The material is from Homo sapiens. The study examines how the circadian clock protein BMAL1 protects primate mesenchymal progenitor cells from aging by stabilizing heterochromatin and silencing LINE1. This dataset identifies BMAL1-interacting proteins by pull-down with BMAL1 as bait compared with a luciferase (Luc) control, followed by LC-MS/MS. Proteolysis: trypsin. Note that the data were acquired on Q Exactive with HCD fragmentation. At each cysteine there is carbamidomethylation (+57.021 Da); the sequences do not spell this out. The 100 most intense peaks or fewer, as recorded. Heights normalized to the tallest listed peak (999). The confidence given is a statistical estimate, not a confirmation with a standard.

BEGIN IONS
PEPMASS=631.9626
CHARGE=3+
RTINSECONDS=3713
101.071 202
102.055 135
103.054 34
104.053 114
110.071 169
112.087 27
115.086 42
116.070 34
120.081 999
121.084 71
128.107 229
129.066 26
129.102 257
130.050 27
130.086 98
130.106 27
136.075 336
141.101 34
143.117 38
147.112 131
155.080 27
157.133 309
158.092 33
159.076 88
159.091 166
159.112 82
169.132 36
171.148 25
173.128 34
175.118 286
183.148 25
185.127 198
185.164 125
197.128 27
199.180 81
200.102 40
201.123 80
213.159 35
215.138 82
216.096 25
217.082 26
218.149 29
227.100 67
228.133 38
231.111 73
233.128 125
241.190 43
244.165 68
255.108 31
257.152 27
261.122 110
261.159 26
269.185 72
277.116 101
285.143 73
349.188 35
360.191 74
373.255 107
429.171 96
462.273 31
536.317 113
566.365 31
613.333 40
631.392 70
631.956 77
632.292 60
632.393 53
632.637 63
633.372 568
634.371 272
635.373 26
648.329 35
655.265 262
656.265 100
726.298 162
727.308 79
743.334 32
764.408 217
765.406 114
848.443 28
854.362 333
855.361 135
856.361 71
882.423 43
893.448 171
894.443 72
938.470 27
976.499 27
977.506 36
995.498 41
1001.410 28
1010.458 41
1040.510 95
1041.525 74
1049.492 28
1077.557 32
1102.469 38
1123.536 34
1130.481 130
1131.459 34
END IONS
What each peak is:
immonium Q: 101.071
immonium E: 102.055
immonium M: 104.053
immonium R-NH3: 112.087
immonium F: 120.081
immonium F isotope: 121.084
a(1): 130.050
immonium Y: 136.075
y(1)-NH3: 158.092
y(1): 175.118
internal AQ: 200.102
internal PE: 227.100
internal PY-CO: 233.128
internal PY: 261.122
internal FE: 277.116
internal PYV: 360.191
y(3): 373.255
b(3): 429.171
y(4): 536.317
b(5): 655.265
b(5) isotope: 656.265
b(6): 726.298
y(6): 764.408
y(6) isotope: 765.406
b(7): 854.362
b(7) isotope: 855.361
b(7) 2nd isotope: 856.361
y(7): 893.448
y(7) isotope: 894.443
y(8): 1040.510
a(9): 1102.469
b(9): 1130.481
Top candidate: [Acetyl]-DRDPEAQFEMPYVVR
Confidence in the match: leaning, 65%